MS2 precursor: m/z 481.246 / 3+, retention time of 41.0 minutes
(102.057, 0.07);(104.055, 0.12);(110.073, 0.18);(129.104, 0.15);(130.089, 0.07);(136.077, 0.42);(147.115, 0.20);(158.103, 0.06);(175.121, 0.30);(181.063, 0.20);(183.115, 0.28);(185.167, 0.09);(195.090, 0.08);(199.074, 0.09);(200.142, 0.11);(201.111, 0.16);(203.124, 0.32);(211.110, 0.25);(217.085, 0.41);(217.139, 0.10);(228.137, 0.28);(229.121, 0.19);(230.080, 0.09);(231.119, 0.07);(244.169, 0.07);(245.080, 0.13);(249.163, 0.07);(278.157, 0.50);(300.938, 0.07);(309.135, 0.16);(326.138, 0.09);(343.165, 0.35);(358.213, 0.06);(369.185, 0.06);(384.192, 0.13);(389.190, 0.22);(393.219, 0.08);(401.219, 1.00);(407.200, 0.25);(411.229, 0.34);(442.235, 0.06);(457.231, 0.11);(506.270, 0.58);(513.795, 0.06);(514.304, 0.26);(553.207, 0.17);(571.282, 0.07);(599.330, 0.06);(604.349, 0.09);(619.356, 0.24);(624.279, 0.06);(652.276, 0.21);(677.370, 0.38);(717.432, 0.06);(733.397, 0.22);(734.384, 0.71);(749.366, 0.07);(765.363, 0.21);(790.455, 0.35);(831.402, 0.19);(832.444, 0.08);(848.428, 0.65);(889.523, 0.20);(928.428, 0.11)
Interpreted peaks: 175.121 = y1, 401.219 = y3, 201.111 = y3++, 514.304 = y4, 677.370 = y5, 790.455 = y6, 889.523 = y7, 513.795 = y8++, 599.330 = y10++, 245.080 = b2, 553.207 = b5, 652.276 = b6, 765.363 = b7, 928.428 = b8, 384.192 = y3-NH3, 217.085 = a2, 624.279 = a6, 309.135 = internal NGH, 102.057 = immonium E, 110.073 = immonium H, 136.077 = immonium Y
Putative peptide: DENGHVIYLPER, probability 0.99
Modified residues: none
Elemental formula: C63H96N18O21
Calculated mass: 1440.6997 Da
Cleavages seen: 8 of 11
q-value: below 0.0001
Probably co-isolated: LNDIVEMK, 2+, precursor 481.26. Ions: 147.115 = y1, 228.137 = b2, 278.157 = y2, 343.165 = b3, 407.200 = y3, 506.270 = y4, 619.356 = y5, 734.384 = y6, 848.428 = y7

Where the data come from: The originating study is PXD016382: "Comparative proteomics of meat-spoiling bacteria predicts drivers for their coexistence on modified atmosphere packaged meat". Recorded for this sample: material: bacterial cells; medium: meat simulation medium; time: exponential growth phase. Protease for the digest: trypsin. For these measurements the instrument was Q Exactive HF-X and fragmentation was done by HCD.